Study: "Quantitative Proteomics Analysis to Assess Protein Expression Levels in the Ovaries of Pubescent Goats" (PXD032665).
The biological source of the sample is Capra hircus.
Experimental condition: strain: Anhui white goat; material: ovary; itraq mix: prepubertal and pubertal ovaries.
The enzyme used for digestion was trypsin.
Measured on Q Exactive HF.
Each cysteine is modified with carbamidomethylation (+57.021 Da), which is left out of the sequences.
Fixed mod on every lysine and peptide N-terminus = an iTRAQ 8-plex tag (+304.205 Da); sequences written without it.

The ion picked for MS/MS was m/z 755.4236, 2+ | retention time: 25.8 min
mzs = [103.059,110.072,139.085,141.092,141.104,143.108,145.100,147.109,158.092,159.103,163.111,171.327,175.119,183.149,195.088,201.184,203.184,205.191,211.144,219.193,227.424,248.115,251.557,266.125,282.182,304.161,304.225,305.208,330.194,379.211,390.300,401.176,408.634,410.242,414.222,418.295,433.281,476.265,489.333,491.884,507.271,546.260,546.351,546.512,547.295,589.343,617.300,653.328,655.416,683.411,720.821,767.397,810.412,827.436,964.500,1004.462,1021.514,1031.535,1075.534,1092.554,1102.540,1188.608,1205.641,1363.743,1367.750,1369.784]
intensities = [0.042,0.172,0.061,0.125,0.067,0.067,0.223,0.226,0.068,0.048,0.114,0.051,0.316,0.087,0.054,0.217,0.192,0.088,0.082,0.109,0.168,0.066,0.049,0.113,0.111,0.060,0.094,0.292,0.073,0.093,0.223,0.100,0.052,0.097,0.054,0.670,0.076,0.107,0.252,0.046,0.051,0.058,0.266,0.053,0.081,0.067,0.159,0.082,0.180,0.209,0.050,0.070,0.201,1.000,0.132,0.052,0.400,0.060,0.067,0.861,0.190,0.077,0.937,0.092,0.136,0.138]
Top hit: IAGHPLAQNER
Estimated confidence: secure
Modified residues: only the fixed ones | Chemical formula: C58[13C]7H108N21[15N]O19 | Precursor error: -2.6 ppm | Explained intensity: 56% | Order taken from the database: P5-L6, Q8-N9
Peak labels: 175.119 is y1 | 304.161 is y2 | 546.260 is y4 | 617.300 is y5 | 827.436 is y7 | 414.222 is y7^2 | 964.500 is y8 | 1021.514 is y9 | 1092.554 is y10 | 418.295 is b1 | 489.333 is b2 | 546.351 is b3 | 683.411 is b4 | 158.092 is y1-17 | 401.176 is y3-17 | 810.412 is y7-17 | 1075.534 is y10-17 | 390.300 is a1 | 655.416 is a4 | 183.149 is PL-28 internal | 195.088 is GH internal | 211.144 is PL internal | 266.125 is AGH internal | 282.182 is PLA internal | 410.242 is PLAQ internal | 653.328 is PLAQNE internal | 110.072 is imm. H